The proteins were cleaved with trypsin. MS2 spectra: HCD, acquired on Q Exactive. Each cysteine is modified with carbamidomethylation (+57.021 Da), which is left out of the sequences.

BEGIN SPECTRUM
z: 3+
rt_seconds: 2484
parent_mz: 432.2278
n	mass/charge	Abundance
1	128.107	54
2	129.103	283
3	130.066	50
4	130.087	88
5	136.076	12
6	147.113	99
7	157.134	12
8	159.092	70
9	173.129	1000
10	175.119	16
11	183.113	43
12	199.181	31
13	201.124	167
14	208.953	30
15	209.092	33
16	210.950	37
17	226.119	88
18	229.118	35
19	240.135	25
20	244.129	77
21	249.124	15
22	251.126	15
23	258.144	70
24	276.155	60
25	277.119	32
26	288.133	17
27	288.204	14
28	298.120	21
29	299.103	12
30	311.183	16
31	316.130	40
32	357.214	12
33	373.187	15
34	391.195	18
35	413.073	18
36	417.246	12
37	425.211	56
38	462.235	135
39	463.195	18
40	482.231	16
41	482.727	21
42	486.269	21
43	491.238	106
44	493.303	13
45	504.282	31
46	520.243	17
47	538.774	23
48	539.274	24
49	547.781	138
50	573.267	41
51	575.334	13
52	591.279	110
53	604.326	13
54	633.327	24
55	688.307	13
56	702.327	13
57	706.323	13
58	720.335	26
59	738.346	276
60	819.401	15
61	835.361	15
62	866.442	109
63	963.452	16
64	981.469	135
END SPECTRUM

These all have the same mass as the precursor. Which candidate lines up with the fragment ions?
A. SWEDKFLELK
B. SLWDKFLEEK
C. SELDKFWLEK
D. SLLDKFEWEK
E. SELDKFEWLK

SLLDKFEWEK, labeled D.

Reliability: 0.99
Matched peaks:
147.11 y1
276.16 y2
462.24 y3
591.28 y4
738.35 y5
866.44 y6
981.47 y7
491.24 y7++
547.78 y8++
604.33 y9++
201.12 b2
129.10 y1-H2O
130.09 y1-NH3
258.14 y2-H2O
573.27 y4-H2O
720.34 y5-H2O
425.21 y6-NH3++
963.45 y7-H2O
482.23 y7-H2O++
482.73 y7-NH3++
538.77 y8-H2O++
183.11 b2-H2O
173.13 a2
229.12 internal-LD
244.13 internal-DK
249.12 internal-FE-CO
277.12 internal-FE
288.13 internal-EW-CO
298.12 internal-EW-H2O
316.13 internal-EW
357.21 internal-LDK
391.20 internal-DKF
463.20 internal-FEW
504.28 internal-LDKF
520.24 internal-DKFE
159.09 imm. W
539.27 y8-H2O++ iso1